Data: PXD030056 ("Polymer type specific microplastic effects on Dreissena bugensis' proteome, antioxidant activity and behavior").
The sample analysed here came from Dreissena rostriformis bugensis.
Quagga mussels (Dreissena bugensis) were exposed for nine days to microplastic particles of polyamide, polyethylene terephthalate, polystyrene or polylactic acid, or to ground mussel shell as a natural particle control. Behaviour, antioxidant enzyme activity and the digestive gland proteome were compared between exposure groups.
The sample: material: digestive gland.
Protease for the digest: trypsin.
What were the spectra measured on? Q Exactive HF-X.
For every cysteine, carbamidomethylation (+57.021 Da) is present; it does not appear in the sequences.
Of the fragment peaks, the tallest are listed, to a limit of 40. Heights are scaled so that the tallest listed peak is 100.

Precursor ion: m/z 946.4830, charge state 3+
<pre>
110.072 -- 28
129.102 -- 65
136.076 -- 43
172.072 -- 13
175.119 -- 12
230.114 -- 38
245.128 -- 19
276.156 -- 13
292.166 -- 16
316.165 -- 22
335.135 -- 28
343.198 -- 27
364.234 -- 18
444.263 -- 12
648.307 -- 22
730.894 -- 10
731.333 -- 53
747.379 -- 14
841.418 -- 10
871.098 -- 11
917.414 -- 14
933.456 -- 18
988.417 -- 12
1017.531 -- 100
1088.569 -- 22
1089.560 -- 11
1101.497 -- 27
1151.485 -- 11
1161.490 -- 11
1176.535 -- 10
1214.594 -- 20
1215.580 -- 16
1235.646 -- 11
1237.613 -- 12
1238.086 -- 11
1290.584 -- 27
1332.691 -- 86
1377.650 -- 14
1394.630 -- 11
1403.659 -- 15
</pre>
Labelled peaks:
immonium H	110.07
immonium Y	136.08
y1	175.12
int. PF	245.13
int. YK	292.17
int. PFA	316.17
b3	364.23
int. KPFA	444.26
y14++	730.89
b7	841.42
y10	1017.53
y11	1088.57
b9	1101.50
b10	1214.59
y12	1235.65
y22++	1237.61
y13	1332.69
b11	1377.65
Match: ILHGEQYMELYKPFAPSGTLTSQAR
Certainty: probable, 90%
Alternative assignments: none found
Calculated mass: 2836.4218 Da; Precursor error: +1.9 ppm; Matched intensity: 52%; Bonds covered: 10 of 24; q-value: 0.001; Neutral mass: 2836.427 Da; Residues the ladder does not order: I1-H3, G4-Y7, M8-E9, P16-A24